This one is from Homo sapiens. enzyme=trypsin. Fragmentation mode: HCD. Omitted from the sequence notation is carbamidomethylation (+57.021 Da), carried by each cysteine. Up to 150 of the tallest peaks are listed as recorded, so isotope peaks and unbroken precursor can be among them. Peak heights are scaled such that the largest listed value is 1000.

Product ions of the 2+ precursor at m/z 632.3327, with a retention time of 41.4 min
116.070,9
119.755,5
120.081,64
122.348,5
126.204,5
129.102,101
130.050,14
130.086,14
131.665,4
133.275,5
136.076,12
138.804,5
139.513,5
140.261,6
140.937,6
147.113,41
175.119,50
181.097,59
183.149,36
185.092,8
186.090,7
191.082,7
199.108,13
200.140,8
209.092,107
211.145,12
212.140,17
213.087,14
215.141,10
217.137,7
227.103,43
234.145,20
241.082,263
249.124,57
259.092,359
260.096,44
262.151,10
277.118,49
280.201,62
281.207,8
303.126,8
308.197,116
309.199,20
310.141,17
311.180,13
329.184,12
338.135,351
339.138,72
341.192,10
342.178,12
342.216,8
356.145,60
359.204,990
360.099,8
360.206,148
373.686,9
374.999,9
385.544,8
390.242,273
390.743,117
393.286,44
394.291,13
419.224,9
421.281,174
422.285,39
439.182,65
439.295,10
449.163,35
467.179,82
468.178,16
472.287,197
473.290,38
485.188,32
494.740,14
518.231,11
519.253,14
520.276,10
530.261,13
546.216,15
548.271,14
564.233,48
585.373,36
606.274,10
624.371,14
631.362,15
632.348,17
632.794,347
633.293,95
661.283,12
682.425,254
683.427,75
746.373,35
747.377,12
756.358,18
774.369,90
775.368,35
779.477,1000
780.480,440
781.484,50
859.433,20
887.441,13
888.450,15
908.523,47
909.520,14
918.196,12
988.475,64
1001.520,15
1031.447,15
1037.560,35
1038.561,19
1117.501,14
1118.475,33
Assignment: EPEQ(+0.98)PPLIPSR
P(correct): 0.99
Molecular formula: C56H90N14O19
Error: +0.1 ppm
Source protein: Beta-taxilin (TXLNB, Q8N3L3)
Position in protein: 540-550
Organism: Homo sapiens
Precursor neutral mass: 1262.651 Da
Interpreted peaks: 175.119 is y(1), 183.149 is internal PL-CO, 185.092 is internal PS, 199.108 is a(2), 209.092 is b(2)-H2O, 211.145 is internal PL, 227.103 is b(2), 241.082 is internal EQ(+0.98)-H2O, 259.092 is internal EQ(+0.98), 260.096 is internal EQ(+0.98) 13C, 262.151 is y(2), 308.197 is internal PPL, 309.199 is internal PPL 13C, 338.135 is b(3)-H2O, 339.138 is b(3)-H2O 13C, 341.192 is y(3)-H2O, 342.178 is y(3)-NH3, 356.145 is b(3), 359.204 is y(3), 360.206 is y(3) 13C, 390.242 is y(7)^2+, 390.743 is y(7)^2+ 13C, 421.281 is internal PPLI, 422.285 is internal PPLI 13C, 467.179 is b(4)-H2O, 468.178 is b(4)-H2O 13C, 472.287 is y(4), 473.290 is y(4) 13C, 485.188 is b(4), 564.233 is b(5)-H2O, 585.373 is y(5), 661.283 is b(6)-H2O, 682.425 is y(6), 683.427 is y(6) 13C, 774.369 is b(7)-H2O, 775.368 is b(7)-H2O 13C, 779.477 is y(7), 780.480 is y(7) 13C, 781.484 is y(7) 13C2, 908.523 is y(8), 909.520 is y(8) 13C, 1037.560 is y(9), 1038.561 is y(9) 13C